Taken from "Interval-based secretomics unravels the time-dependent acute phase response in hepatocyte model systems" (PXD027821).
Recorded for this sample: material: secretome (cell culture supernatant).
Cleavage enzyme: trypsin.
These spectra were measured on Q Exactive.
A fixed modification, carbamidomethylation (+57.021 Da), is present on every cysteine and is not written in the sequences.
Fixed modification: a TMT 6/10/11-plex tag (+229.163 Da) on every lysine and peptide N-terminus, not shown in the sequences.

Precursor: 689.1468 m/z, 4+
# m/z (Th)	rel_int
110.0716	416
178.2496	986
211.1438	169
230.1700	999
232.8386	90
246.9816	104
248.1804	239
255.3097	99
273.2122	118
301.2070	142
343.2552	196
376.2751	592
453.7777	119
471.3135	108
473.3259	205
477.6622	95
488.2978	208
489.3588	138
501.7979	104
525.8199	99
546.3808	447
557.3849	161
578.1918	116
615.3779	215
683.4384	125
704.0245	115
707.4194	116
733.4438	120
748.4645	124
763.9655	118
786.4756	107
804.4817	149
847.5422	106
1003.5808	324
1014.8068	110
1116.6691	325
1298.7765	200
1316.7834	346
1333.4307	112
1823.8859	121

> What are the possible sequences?
EKGETLLSPLVMCGPHGLK
Confidence: near certain

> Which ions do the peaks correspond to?
* 230.17 = whole tag
* 376.28 = y(1)
* 546.38 = y(3)
* 110.07 = imm(H)
* 1316.78 = b(8)
* 1116.67 = b(6)
* 1003.58 = b(5)
* 615.38 = b(7)(2+)
* 1298.78 = b(8)-18
* 489.36 = y(2)
* 683.44 = y(4)
* 763.97 = b(10)(2+)
* 707.42 = b(9)(2+)

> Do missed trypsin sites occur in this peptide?
1, on the C-terminal side of K2.

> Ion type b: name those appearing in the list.
b5, b6, b7, b8, b9 and b10.

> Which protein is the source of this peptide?
Tight junction protein 1 (TJP1, Q07157), residues 1688 to 1706.

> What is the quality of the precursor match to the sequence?
Error -0.3 ppm vs. calculated m/z 689.1470.